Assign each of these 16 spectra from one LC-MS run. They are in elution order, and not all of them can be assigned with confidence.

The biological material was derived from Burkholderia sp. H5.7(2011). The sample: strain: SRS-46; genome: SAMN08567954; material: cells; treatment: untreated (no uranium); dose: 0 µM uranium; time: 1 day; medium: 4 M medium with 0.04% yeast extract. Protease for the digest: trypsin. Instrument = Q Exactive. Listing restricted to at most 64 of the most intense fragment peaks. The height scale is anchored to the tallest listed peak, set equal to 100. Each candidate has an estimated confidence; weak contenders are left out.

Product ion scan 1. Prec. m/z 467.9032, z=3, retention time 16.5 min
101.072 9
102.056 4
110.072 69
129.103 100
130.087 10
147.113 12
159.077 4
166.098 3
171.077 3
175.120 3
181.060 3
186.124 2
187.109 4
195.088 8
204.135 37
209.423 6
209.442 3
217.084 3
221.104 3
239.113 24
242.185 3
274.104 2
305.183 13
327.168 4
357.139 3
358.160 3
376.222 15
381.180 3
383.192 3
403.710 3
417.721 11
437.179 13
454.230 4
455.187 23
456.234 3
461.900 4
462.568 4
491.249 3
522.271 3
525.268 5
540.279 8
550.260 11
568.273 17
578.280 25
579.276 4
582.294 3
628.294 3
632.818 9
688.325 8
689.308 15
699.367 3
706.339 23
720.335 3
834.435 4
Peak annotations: 147.113 [y1]; 204.135 [y2]; 305.183 [y3]; 376.222 [y4]; 491.249 [y5]; 578.280 [y6]; 706.339 [y7]; 834.435 [y8]; 417.721 [y8 2+]; 582.294 [y11 2+]; 632.818 [y12 2+]; 239.113 [b2]; 455.187 [b4]; 568.273 [b5]; 456.234 [b8 2+]; 628.294 [b12 2+]; 129.103 [y1-H2O]; 130.087 [y1-NH3]; 186.124 [y2-H2O]; 187.109 [y2-NH3]; 688.325 [y7-H2O]; 689.308 [y7-NH3]; 221.104 [b2-H2O]; 437.179 [b4-H2O]; 550.260 [b5-H2O]; 403.710 [b7-H2O 2+]; 540.279 [a5]; 461.900 [precursor-H2O 3+]; 159.077 [int TG]; 217.084 [int SE]; 242.185 [int IK]; 274.104 [int SDA]; 101.072 [immonium Q]; 102.056 [immonium E]; 110.072 [immonium H]
What it could be:
#1 HTSEIKQSDATGK | 99%
Mods: none | Explained intensity: 88% | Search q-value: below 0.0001

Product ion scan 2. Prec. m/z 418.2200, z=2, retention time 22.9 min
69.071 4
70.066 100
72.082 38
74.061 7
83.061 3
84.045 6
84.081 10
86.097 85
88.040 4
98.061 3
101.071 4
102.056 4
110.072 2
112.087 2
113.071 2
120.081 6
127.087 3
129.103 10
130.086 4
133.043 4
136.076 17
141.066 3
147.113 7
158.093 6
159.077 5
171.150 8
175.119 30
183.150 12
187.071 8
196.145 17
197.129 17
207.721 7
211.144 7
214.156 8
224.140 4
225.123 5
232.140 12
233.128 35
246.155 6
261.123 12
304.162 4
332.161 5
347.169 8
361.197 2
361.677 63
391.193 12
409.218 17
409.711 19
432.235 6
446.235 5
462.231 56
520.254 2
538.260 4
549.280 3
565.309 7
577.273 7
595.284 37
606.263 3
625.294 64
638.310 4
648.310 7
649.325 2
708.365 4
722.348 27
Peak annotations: 175.119 [y1]; 304.162 [y2]; 391.193 [y3]; 462.231 [y4]; 625.294 [y5]; 722.348 [y6]; 361.677 [y6 2+]; 211.144 [b2]; 158.093 [y1-NH3]; 183.150 [a2]; 409.218 [precursor-H2O 2+]; 141.066 [int AS-H2O]; 159.077 [int AS]; 233.128 [int PY-CO]; 261.123 [int PY]; 332.161 [int PYA]; 70.066 [immonium P]; 84.045 [immonium E-H2O]; 86.097 [immonium L/I]; 102.056 [immonium E]; 112.087 [immonium R-NH3]; 136.076 [immonium Y]
What it could be:
#1 IPYASER | 99%
Mods: none | Explained intensity: 64% | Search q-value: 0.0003

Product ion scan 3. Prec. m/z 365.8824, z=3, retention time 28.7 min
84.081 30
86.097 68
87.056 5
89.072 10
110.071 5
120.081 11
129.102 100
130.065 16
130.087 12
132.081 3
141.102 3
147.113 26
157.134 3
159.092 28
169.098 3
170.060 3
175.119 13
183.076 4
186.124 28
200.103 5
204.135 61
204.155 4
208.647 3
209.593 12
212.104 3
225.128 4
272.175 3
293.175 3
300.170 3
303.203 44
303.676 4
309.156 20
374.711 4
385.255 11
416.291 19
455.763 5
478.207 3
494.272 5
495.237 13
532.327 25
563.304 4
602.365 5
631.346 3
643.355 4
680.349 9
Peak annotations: 147.113 [y1]; 204.135 [y2]; 303.203 [y3]; 416.291 [y4]; 208.647 [y4 2+]; 602.365 [y5]; 455.763 [y8 2+]; 186.124 [b2]; 494.272 [b5]; 680.349 [b6]; 129.102 [y1-H2O]; 130.087 [y1-NH3]; 293.175 [y5-NH3 2+]; 169.098 [b2-NH3]; 212.104 [int PN]; 272.175 [int WI-CO]; 300.170 [int WI]; 309.156 [int PPN]; 495.237 [int PPNW]; 84.081 [immonium K-NH3]; 86.097 [immonium L/I]; 87.056 [immonium N]; 159.092 [immonium W]
What it could be:
#1 GKPPNWIVGK | 99%
Mods: none | Explained intensity: 77% | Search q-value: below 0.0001

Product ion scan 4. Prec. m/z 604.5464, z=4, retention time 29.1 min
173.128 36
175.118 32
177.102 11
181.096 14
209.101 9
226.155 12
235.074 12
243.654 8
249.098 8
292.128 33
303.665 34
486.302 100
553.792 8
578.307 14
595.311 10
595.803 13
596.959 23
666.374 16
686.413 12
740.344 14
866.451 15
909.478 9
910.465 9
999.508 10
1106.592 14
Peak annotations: 175.118 [y1]; 486.302 [y4]; 243.654 [y4 2+]; 686.413 [y6]; 1106.592 [y10]; 666.374 [y12 2+]; 866.451 [y16 2+]; 292.128 [b2]; 226.155 [int PK]; 235.074 [int M[+15.9949]S]
What it could be:
#1 YQM[+15.9949]SASPDTSPKPHDASIPITR | 90%
Mods: oxidation on M3 | Explained intensity: 53% | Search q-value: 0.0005

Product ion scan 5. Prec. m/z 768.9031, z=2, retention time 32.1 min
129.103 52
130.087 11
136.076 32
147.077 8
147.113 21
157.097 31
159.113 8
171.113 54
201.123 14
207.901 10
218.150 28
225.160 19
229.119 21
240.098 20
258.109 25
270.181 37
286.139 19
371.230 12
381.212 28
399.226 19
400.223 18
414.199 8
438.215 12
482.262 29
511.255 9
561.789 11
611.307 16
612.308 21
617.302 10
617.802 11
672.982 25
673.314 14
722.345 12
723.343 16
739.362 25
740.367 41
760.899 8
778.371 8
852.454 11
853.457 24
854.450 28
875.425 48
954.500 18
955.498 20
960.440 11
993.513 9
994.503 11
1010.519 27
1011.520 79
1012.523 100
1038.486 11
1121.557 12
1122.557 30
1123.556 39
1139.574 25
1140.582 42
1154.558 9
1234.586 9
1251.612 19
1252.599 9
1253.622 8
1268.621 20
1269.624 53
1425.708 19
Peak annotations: 147.113 [y1]; 218.150 [y2]; 381.212 [y3]; 482.262 [y4]; 611.307 [y5]; 739.362 [y6]; 852.454 [y7]; 1010.519 [y9]; 171.113 [b2]; 270.181 [b3]; 399.226 [b4]; 129.103 [y1-H2O]; 130.087 [y1-NH3]; 201.123 [y2-NH3]; 722.345 [y6-NH3]; 1121.557 [y10-NH3]; 1139.574 [b11-NH3]; 371.230 [a4]; 286.139 [int GVE]; 400.223 [int QGTI]; 414.199 [int GVEQ]; 136.076 [immonium Y]
What it could be:
#1 IGVEQGTIQETYAK | 99%
Mods: none | Explained intensity: 35% | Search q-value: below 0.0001

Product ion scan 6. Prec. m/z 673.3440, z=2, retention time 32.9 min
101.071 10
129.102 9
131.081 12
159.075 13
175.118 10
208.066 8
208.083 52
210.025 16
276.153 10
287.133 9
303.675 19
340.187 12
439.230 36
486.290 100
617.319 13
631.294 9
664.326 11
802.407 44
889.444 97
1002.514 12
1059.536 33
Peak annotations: 276.153 [y2]; 486.290 [y4]; 617.319 [y5]; 802.407 [y8]; 889.444 [y9]; 1002.514 [y10]; 1059.536 [y11]; 287.133 [b4]; 129.102 [y1-H2O]; 439.230 [b6-H2O]; 101.071 [a2]; 664.326 [precursor-H2O 2+]; 131.081 [int GT-CO]; 159.075 [int GT]; 340.187 [int PLE]
What it could be:
#1 GAGTGLSGGAMPLEK | 90%
Mods: none | Explained intensity: 78% | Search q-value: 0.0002

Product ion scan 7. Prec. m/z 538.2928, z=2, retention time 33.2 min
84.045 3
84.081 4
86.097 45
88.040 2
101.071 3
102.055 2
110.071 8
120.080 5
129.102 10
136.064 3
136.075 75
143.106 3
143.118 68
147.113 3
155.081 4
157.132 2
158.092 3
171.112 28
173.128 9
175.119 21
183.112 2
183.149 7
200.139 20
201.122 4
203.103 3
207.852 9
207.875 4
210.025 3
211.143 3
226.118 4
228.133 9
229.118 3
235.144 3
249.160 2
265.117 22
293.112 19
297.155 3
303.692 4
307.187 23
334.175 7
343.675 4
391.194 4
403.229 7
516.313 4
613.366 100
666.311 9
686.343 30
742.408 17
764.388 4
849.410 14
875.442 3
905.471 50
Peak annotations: 175.119 [y1]; 403.229 [y3]; 516.313 [y4]; 613.366 [y5]; 307.187 [y5 2+]; 742.408 [y6]; 905.471 [y7]; 171.112 [b2]; 334.175 [b3]; 158.092 [y1-NH3]; 143.118 [a2]; 183.149 [int PL-CO]; 201.122 [int VE-CO]; 211.143 [int PL]; 229.118 [int VE]; 265.117 [int YE-CO]; 293.112 [int YE]; 84.045 [immonium E-H2O]; 86.097 [immonium L/I]; 102.055 [immonium E]; 136.075 [immonium Y]
What it could be:
#1 AVYEPLVER | 99%
Mods: none | Explained intensity: 73% | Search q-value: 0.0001

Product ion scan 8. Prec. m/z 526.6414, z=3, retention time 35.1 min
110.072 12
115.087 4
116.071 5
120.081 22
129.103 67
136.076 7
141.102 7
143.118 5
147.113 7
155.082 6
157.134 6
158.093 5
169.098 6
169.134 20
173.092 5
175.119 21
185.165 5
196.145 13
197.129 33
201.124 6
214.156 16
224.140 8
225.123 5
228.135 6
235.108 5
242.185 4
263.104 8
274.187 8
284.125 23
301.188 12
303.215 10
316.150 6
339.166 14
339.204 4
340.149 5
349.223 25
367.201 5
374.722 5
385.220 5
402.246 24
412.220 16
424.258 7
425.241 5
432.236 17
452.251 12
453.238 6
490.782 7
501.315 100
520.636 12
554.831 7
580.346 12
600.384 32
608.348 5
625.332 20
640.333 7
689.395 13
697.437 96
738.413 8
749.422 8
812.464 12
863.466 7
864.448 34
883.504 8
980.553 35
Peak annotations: 175.119 [y1]; 274.187 [y2]; 402.246 [y3]; 501.315 [y4]; 600.384 [y5]; 697.437 [y6]; 349.223 [y6 2+]; 812.464 [y7]; 883.504 [y8]; 980.553 [y9]; 490.782 [y9 2+]; 554.831 [y10 2+]; 158.093 [y1-NH3]; 385.220 [y3-NH3]; 224.140 [b2-H2O]; 225.123 [b2-NH3]; 339.166 [b3-H2O]; 340.149 [b3-NH3]; 452.251 [b4-H2O]; 453.238 [b4-NH3]; 580.346 [b5-H2O]; 339.204 [b6-H2O 2+]; 749.422 [b7-NH3]; 374.722 [b7-H2O 2+]; 863.466 [b8-H2O]; 864.448 [b8-NH3]; 432.236 [b8-H2O 2+]; 214.156 [a2]; 520.636 [precursor-H2O 3+]; 141.102 [int PA-CO]; 169.098 [int PA]; 169.134 [int PV-CO]; 197.129 [int PV]; 228.135 [int VQ]; 242.185 [int LK]; 284.125 [int PAD]; 412.220 [int KPAD]; 424.258 [int PVVQ]
What it could be:
#1 QLDLKPADPVVQVR | 99%
Mods: none | Explained intensity: 71% | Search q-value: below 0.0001

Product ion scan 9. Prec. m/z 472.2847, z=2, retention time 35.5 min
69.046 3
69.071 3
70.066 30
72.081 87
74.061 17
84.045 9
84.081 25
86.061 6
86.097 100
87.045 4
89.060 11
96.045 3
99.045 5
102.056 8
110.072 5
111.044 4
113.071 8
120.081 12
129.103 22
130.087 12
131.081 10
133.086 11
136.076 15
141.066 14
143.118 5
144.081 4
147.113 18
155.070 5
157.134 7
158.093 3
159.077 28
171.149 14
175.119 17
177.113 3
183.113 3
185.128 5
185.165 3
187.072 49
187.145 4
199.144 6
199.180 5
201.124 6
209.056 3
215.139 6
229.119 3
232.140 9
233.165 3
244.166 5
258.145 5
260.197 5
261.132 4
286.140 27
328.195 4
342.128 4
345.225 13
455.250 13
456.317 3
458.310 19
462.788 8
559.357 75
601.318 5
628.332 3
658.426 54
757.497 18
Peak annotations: 175.119 [y1]; 232.140 [y2]; 345.225 [y3]; 458.310 [y4]; 559.357 [y5]; 658.426 [y6]; 757.497 [y7]; 187.072 [b2]; 286.140 [b3]; 158.093 [y1-NH3]; 328.195 [y3-NH3]; 159.077 [a2]; 258.145 [a3]; 171.149 [int VV-CO]; 183.113 [int VT-H2O]; 187.145 [int TL-CO]; 199.144 [int VV]; 201.124 [int VT]; 215.139 [int TL]; 229.119 [int EV]; 72.081 [immonium V]; 74.061 [immonium T]; 84.045 [immonium E-H2O]; 86.097 [immonium L/I]; 102.056 [immonium E]
What it could be:
#1 GEVVTLLGR | 99%
Mods: none | Explained intensity: 65% | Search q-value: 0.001

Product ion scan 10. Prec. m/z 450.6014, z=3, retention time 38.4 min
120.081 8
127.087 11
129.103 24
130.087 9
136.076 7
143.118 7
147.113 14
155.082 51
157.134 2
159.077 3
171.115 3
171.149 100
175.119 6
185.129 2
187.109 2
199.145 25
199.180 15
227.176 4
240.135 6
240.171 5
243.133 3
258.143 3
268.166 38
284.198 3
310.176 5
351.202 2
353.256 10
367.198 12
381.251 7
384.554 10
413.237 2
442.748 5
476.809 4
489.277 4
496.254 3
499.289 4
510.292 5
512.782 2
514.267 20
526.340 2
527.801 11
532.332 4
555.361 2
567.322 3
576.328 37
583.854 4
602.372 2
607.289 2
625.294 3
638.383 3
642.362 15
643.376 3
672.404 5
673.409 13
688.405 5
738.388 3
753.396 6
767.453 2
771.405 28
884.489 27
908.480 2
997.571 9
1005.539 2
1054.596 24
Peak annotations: 147.113 [y1]; 310.176 [y2]; 367.198 [y3]; 514.267 [y4]; 642.362 [y5]; 771.405 [y6]; 884.489 [y7]; 442.748 [y7 2+]; 997.571 [y8]; 499.289 [y8 2+]; 1054.596 [y9]; 527.801 [y9 2+]; 576.328 [y10 2+]; 384.554 [y10 3+]; 199.145 [b2]; 129.103 [y1-H2O]; 130.087 [y1-NH3]; 496.254 [y4-H2O]; 753.396 [y6-H2O]; 567.322 [y10-H2O 2+]; 171.149 [a2]; 127.087 [int PG-CO]; 155.082 [int PG]; 199.180 [int LI-CO]; 227.176 [int LI]; 240.135 [int EK-H2O]; 243.133 [int IE]; 258.143 [int EK]; 268.166 [int PGL]; 284.198 [int GLI]; 381.251 [int PGLI]; 413.237 [int GLIE]; 510.292 [int PGLIE]; 638.383 [int PGLIEK]; 120.081 [immonium F]; 136.076 [immonium Y]
What it could be:
#1 VVPGLIEKFGYK | 99%
Mods: none | Explained intensity: 84% | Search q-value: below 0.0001

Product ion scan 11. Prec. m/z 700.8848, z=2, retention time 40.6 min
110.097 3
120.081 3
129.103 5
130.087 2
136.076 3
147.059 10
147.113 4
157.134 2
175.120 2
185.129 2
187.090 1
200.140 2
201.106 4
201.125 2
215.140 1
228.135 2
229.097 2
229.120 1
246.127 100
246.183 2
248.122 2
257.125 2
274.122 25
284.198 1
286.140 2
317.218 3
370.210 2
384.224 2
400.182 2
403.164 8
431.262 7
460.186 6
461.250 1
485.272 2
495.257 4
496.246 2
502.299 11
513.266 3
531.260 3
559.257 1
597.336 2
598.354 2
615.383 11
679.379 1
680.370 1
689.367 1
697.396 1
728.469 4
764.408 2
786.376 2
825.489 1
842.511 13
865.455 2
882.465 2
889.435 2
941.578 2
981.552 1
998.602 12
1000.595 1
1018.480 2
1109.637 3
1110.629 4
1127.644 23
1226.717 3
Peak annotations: 175.120 [y1]; 461.250 [y5]; 889.435 [y9]; 1018.480 [y10]; 284.198 [b3]; 559.257 [y6-NH3]
What it could be:
#1 IGLVEDVVDSGAAR | 90%
Mods: none | Explained intensity: 3% | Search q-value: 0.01

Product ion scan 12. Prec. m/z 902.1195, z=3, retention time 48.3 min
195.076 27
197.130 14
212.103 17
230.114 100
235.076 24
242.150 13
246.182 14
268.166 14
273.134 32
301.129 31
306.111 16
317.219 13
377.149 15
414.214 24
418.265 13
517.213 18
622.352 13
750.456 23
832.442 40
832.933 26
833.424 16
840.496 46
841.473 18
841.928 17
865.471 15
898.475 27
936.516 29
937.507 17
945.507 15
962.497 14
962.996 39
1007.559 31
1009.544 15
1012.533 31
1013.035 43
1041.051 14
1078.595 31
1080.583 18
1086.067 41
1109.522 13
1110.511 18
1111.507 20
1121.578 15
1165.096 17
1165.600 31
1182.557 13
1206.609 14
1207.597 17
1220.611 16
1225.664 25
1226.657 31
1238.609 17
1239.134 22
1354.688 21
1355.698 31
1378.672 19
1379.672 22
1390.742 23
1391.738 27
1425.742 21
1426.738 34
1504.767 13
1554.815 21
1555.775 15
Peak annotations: 246.182 [y2]; 317.219 [y3]; 418.265 [y4]; 622.352 [y6]; 750.456 [y7]; 865.471 [y8]; 936.516 [y9]; 1007.559 [y10]; 1078.595 [y11]; 1225.664 [y12]; 1354.688 [y13]; 1425.742 [y14]; 962.497 [y18 2+]; 230.114 [b2]; 377.149 [b3]; 212.103 [b2-H2O]; 517.213 [b5-H2O]; 306.111 [int M[+15.9949]SA]; 1226.657 [y12 iso1]; 1355.698 [y13 iso1]; 1426.738 [y14 iso1]
What it could be:
#1 TQM[+15.9949]SAFVELQQAEFAAADKGFTAVK | 99%
Mods: oxidation on M3 | Explained intensity: 35% | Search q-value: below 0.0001

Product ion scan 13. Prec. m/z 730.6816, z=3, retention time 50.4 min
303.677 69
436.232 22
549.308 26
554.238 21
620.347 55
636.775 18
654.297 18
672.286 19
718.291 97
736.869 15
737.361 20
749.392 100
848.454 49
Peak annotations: 436.232 [y3]; 549.308 [y4]; 620.347 [y5]; 749.392 [y6]; 848.454 [y7]; 736.869 [y13 2+]; 718.291 [b6]; 654.297 [b6-CH4SO]
What it could be:
#1 M[+15.9949]MRPGEPPTEEAVEALFNR | 45%
#2 MM[+15.9949]RPGEPPTEEAVEALFNR | 45%

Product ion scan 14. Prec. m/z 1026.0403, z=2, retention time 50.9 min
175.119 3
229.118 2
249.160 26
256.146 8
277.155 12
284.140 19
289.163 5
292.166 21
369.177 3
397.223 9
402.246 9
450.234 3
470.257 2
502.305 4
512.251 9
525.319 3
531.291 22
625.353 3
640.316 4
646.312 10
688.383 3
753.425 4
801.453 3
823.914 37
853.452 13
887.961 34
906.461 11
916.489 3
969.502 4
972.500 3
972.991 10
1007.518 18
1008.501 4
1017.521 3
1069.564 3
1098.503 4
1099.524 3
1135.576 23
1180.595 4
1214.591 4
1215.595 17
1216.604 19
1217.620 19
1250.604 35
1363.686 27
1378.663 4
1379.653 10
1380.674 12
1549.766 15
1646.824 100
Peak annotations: 175.119 [y1]; 289.163 [y3]; 402.246 [y4]; 531.291 [y5]; 646.312 [y6]; 906.461 [y8]; 1007.518 [y9]; 1135.576 [y10]; 1250.604 [y11]; 1363.686 [y12]; 1549.766 [y13]; 1646.824 [y14]; 823.914 [y14 2+]; 887.961 [y15 2+]; 969.502 [y16 2+]; 277.155 [b2]; 502.305 [b4]; 688.383 [b5]; 916.489 [b7]; 249.160 [a2]; 1017.521 [precursor-NH3 2+]; 229.118 [int LD]; 256.146 [int PW-CO]; 284.140 [int PW]; 292.166 [int YK]; 397.223 [int PWL]; 512.251 [int PWLD]; 525.319 [int KPWL]
What it could be:
#1 IYKPWLDQTFIDELGGR | 99%
Mods: none | Explained intensity: 76% | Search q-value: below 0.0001

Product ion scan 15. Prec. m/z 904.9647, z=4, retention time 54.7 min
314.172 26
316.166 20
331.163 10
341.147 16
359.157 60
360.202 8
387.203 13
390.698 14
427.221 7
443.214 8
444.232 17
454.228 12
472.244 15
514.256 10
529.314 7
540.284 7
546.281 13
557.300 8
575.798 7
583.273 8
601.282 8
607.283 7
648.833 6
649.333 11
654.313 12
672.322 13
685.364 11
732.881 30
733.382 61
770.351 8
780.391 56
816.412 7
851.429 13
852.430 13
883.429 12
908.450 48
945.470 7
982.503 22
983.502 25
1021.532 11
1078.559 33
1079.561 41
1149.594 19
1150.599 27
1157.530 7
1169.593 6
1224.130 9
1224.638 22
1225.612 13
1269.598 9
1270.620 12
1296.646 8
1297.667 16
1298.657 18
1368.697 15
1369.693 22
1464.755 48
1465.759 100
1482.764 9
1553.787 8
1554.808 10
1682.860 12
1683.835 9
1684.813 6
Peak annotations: 360.202 [y3]; 546.281 [y4]; 780.391 [y6]; 390.698 [y6 2+]; 851.429 [y7]; 908.450 [y8]; 1021.532 [y9]; 1078.559 [y10]; 1149.594 [y11]; 1296.646 [y12]; 648.833 [y12 2+]; 1464.755 [y14]; 732.881 [y14 2+]; 982.503 [y28 3+]; 359.157 [b4]; 472.244 [b5]; 601.282 [b6]; 672.322 [b7]; 1298.657 [b26 2+]; 341.147 [b4-H2O]; 454.228 [b5-H2O]; 583.273 [b6-H2O]; 654.313 [b7-H2O]; 1225.612 [b24-H2O 2+]; 331.163 [a4]; 314.172 [int AEI]; 316.166 [int PAF]; 387.203 [int PAFA]; 443.214 [int AEIE]; 607.283 [int PHTDGV]; 852.430 [y7 iso1]; 1079.561 [y10 iso1]; 1150.599 [y11 iso1]
What it could be:
#1 SAAEIEALAESVPHTDGVYLVPAFAGLGAPHWNAR | 90%
Mods: none | Explained intensity: 58% | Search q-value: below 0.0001

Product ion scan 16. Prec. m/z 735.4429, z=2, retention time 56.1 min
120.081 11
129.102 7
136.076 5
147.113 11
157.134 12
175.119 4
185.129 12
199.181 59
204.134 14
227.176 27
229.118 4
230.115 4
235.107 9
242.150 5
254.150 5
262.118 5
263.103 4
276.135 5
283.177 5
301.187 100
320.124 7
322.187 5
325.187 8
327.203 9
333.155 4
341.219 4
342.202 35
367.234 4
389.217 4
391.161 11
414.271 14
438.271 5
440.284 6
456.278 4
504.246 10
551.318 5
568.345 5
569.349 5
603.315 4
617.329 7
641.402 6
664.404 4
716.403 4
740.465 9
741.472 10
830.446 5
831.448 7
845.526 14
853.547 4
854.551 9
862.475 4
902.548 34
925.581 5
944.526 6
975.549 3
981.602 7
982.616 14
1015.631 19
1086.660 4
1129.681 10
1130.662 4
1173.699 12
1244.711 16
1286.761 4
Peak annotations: 147.113 [y1]; 204.134 [y2]; 301.187 [y3]; 414.271 [y4]; 641.402 [y6]; 740.465 [y7]; 853.547 [y8]; 981.602 [y10]; 227.176 [b2]; 342.202 [b3]; 617.329 [b6]; 129.102 [y1-H2O]; 283.177 [y3-H2O]; 199.181 [a2]; 157.134 [int AI-CO]; 185.129 [int AI]; 229.118 [int LD]; 235.107 [int DF-CO]; 242.150 [int GAI]; 263.103 [int DF]; 276.135 [int FGA]; 320.124 [int DFG]; 327.203 [int IVN]; 341.219 [int NLL]; 389.217 [int FGAI]; 391.161 [int DFGA]; 438.271 [int NLLP]; 440.284 [int IVNL]; 120.081 [immonium F]
What it could be:
#1 LLDFGAIVNLLPGK | 99%
Mods: none | Explained intensity: 61% | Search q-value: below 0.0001